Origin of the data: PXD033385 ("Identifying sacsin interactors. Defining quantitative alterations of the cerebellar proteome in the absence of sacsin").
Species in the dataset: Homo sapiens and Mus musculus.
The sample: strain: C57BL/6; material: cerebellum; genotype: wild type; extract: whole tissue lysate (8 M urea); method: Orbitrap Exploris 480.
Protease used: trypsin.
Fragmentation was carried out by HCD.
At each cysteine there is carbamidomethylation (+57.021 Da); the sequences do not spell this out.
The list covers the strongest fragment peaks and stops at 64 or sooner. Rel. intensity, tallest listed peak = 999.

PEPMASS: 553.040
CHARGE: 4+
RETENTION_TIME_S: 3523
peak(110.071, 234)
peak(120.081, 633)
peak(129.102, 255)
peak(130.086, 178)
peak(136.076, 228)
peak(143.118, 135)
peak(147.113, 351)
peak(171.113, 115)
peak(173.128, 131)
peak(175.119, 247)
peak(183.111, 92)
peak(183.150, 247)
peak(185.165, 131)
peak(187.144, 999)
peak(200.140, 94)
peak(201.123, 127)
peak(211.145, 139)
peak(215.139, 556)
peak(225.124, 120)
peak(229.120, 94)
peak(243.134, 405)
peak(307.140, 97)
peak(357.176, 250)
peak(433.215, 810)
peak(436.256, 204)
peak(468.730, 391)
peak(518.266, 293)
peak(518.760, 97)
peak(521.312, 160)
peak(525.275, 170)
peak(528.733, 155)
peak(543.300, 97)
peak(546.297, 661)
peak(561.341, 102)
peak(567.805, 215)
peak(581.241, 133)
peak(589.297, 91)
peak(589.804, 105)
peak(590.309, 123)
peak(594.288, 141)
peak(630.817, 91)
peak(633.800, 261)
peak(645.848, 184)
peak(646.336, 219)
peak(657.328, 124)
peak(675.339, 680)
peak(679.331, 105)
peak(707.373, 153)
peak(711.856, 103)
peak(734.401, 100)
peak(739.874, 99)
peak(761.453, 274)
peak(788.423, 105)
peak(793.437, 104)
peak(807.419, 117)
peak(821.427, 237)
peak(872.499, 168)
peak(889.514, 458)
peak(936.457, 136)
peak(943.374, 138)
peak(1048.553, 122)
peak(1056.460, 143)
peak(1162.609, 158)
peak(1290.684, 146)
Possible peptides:
* IENISNLHQLQMLELGSNR (favoured, 70%)
* IENLSNLHQLQMLELGSNR (outside chance, 30%)
The sequence fits with Ile and with Leu.
Precursor neutral mass: 2208.131 Da
Explained peaks, taking the likeliest candidate:
y4	433.215
y6	675.339
y5	546.297
a2	215.139
b2	243.134
b3	357.176
y1	175.119
imm(H)	110.071
b11++	645.848
b9++	525.275
b10	1162.609
b11	1290.684
y6-H2O	657.328
b2-H2O	225.124
y7	788.423